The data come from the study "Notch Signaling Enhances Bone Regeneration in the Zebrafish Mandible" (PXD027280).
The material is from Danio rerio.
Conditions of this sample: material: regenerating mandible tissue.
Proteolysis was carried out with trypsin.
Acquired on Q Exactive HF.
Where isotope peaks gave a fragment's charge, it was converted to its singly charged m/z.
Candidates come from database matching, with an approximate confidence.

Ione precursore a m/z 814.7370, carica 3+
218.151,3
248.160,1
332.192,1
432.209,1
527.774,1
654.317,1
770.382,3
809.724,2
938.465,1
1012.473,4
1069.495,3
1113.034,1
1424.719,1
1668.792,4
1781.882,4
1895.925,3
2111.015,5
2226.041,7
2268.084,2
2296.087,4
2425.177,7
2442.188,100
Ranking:
* RQIQQERDELQDEINSQNAK: 0.90
Modified residues: none | Matched intensity: 83% | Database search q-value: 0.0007 | Organism: Danio rerio | Observed mass: 2441.189 Da | Stretches of unproven order: R1-D8, E9-Q11, S16-Q17
Labelled peaks: 2442.188 is p | 2111.015 is b17 | 1668.792 is b13 | 1781.882 is b14 | 2296.087 is b19 | 1895.925 is b15 | 218.151 is y2 | 770.382 is b12²⁺ | 2268.084 is y19-H2O | 1424.719 is b11 | 1113.034 is b18²⁺ | 332.192 is y3 | 527.774 is b8²⁺